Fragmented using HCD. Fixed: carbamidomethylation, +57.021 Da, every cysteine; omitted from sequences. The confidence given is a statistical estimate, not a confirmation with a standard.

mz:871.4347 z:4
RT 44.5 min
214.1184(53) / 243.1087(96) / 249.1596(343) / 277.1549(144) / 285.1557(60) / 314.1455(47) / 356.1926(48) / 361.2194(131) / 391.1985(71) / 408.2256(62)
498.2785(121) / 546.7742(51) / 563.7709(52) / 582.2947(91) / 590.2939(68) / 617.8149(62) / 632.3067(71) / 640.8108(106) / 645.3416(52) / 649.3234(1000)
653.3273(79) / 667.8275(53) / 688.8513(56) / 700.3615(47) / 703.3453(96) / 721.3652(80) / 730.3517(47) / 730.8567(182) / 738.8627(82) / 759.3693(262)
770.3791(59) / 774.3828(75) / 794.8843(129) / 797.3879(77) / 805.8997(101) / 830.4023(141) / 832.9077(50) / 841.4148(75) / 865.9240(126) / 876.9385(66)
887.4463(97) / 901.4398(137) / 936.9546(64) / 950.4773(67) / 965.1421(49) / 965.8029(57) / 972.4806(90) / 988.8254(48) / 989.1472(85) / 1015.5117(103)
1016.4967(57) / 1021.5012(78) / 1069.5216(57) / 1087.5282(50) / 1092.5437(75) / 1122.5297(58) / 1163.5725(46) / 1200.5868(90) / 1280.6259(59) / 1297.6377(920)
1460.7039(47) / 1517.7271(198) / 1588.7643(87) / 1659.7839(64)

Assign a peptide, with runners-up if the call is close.
YLNQAGGDLGHLASAAAAAAAAGYPGQQQNFHSVR (almost certain, 99%)

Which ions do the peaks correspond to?
int AAA 214.1184
int NQ 243.1087
a2 249.1596
b2 277.1549
int AAAA 285.1557
int NQA 314.1455
int LNQ 356.1926
y3 361.2194
b3 391.1985
y4 498.2785
b11++ 563.7709
b5 590.2939
y11-NH3++ 640.8108
y5 645.3416
y11++ 649.3234
y12++ 730.8567
y13++ 759.3693
b16++ 770.3791
y14++ 794.8843
b17-NH3++ 797.3879
b17++ 805.8997
y15++ 830.4023
b18-NH3++ 832.9077
b18++ 841.4148
y16++ 865.9240
b19++ 876.9385
y7 887.4463
y17++ 901.4398
y18++ 936.9546
y30+++ 965.1421
y19++ 972.4806
y31+++ 988.8254
y8 1015.5117
y33+++ 1069.5216
y10 1200.5868
y11-NH3 1280.6259
y11 1297.6377
y12 1460.7039
y13 1517.7271
y14 1588.7643
y15 1659.7839